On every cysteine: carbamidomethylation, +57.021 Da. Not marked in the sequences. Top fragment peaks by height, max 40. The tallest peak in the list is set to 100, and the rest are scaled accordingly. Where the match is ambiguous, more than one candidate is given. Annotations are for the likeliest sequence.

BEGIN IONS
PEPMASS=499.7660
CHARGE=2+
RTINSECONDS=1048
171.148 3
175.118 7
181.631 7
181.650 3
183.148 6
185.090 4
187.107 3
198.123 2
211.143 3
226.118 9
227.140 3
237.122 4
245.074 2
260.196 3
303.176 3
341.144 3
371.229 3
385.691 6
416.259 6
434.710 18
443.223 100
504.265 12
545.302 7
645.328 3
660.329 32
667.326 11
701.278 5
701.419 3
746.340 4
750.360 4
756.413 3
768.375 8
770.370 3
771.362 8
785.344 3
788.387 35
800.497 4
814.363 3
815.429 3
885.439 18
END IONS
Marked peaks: 175.118 (y1), 303.176 (y2), 416.259 (y3), 545.302 (y4), 660.329 (y5), 788.387 (y6), 885.439 (y7), 443.223 (y7²⁺), 211.143 (b2), 770.370 (y6-H2O), 771.362 (y6-NH3), 385.691 (y6-H2O²⁺), 434.710 (y7-NH3²⁺), 183.148 (a2), 198.123 (internal PQ-CO), 226.118 (internal PQ), 245.074 (internal DE), 341.144 (internal PQD)
Likeliest peptide: LPQDELQR, probability 0.99
Formula: C42H71N13O15
Error: -1.8 ppm
Intensity explained: 73%
Bond coverage: 7 of 7
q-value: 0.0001
Observed mass: 997.517 Da
Order taken from the database: none

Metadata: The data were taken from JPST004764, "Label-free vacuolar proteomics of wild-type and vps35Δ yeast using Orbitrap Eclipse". Taxonomy: Saccharomyces cerevisiae. The enzyme used for digestion was trypsin. Run on Orbitrap Eclipse, fragmented with HCD.